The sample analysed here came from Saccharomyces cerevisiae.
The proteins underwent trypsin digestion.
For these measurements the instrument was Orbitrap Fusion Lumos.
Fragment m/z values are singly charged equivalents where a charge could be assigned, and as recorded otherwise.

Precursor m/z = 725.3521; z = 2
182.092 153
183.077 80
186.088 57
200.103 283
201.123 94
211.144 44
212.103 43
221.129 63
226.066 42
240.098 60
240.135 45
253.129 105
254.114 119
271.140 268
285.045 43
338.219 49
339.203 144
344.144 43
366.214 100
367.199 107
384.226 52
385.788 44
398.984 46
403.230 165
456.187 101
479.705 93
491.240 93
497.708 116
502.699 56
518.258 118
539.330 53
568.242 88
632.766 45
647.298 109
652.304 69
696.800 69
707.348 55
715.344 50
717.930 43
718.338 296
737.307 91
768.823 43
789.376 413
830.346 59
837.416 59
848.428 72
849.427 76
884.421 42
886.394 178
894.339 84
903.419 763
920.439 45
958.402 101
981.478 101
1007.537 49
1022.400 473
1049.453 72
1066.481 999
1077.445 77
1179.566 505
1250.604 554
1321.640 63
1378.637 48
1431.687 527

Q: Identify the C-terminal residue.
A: Arginine, symbol R.

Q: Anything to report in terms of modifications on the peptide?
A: No, none.

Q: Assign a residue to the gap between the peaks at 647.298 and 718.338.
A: Difference 71.040, in line with alanine (A) (residue mass 71.037).

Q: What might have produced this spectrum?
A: QAALYNAAEDLDR, confident, 99%

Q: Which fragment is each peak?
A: y9 = 1066.48, y8 = 903.42, y11 = 1250.60, y10 = 1179.57, y7 = 789.38, y6 = 718.34, b2 = 200.10, b3 = 271.14, y8-NH3 = 886.39, y3 = 403.23, b2-H2O = 182.09, b3-NH3 = 254.11, y4 = 518.26, y5 = 647.30, b4-NH3 = 367.20, b3-H2O = 253.13, b4-H2O = 366.21, b2-NH3 = 183.08, y9-NH3 = 1049.45, y12 = 1321.64, int NA = 186.09, b4 = 384.23, b7-NH3 = 715.34, int DLD = 344.14

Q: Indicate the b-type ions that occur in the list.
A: b2, b3 and b4.

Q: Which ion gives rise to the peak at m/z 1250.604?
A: m/z 1250.604 is y11: the last 11 residues (ALYNAAEDLDR), charge 1+.

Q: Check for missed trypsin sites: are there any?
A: No, none.